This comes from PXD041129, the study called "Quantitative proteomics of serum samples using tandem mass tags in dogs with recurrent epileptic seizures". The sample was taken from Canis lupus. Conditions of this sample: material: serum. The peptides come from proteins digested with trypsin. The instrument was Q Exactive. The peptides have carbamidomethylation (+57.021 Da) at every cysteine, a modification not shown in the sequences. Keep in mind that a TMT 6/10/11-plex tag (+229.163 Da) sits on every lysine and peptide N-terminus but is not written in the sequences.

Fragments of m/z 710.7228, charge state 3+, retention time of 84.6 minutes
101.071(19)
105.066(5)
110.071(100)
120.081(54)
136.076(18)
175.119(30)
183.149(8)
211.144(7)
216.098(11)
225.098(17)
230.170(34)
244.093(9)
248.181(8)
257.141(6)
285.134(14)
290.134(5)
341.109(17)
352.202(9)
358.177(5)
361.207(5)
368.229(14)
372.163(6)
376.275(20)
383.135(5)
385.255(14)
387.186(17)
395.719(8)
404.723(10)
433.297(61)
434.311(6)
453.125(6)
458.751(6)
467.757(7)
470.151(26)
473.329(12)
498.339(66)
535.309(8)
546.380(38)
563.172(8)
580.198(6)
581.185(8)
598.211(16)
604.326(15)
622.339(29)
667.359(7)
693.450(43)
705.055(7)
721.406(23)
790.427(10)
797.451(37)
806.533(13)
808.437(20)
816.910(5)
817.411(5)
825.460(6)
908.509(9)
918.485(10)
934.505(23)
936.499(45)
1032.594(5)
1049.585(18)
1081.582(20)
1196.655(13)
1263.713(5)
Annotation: imm(Q) at 101.071, imm(H) at 110.071, imm(F) at 120.081, y1 at 175.119, int. LP-28 at 183.149, int. LP at 211.144, int. SQ at 216.098, int. HS at 225.098, intact tag at 230.170, int. FH-28 at 257.141, int. FH at 285.134, y3-17 at 368.229, y3 at 385.255, y8-18^2 at 458.751, y8^2 at 467.757, y4 at 498.339, b3 at 535.309, b4-18 at 604.326, b4 at 622.339, b10^2 at 667.359, precursor-17^3 at 705.055, b5 at 721.406, b6-18 at 790.427, y7 at 797.451, b6 at 808.437, b13^2 at 816.910, b13^2 13C at 817.411, a7 at 908.509, b7-18 at 918.485, y8 at 934.505, b7 at 936.499, b8 at 1049.585, y9 at 1081.582, b9 at 1196.655
Top hit: GFTSVSQIFHSPDLPIR, confident
Formula: C95[13C]4H153N24[15N]O27 | Matched intensity: 64% | Protein match: Serpin family G member 1 (SERPING1, A0A8P0NZC4) | Location: 345-361 | Species: Canis lupus | Observed mass: 2129.147 Da